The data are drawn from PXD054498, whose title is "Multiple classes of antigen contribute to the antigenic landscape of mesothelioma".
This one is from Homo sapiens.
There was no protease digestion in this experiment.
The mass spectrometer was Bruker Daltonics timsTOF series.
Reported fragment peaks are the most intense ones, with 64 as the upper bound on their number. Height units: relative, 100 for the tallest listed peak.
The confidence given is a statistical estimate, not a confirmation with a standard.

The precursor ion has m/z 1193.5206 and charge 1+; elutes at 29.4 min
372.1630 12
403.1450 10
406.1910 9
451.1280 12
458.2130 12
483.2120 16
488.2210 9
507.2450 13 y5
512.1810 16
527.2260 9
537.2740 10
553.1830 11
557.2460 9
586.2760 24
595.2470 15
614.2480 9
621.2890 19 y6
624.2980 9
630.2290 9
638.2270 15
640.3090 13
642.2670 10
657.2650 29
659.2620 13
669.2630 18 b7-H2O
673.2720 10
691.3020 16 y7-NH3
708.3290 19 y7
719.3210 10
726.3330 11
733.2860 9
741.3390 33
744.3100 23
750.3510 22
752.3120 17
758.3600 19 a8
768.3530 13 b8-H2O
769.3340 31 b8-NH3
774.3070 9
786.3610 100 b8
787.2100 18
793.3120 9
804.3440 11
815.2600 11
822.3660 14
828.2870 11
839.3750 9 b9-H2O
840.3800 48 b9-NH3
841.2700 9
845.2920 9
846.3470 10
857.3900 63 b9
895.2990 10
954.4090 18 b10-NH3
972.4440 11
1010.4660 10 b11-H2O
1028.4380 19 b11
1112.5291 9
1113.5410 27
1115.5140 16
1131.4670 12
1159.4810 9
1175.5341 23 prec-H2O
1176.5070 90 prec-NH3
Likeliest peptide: AEGDISNVANGF - 0.90
Modified residues: none | Chemical formula: C50H76N14O20 | Theoretical neutral mass: 1192.5360 Da | Error: -19.0 ppm | Taxon: Homo sapiens | Measured neutral mass: 1192.513 Da | Stretches of unproven order: A1-I5, N10-G11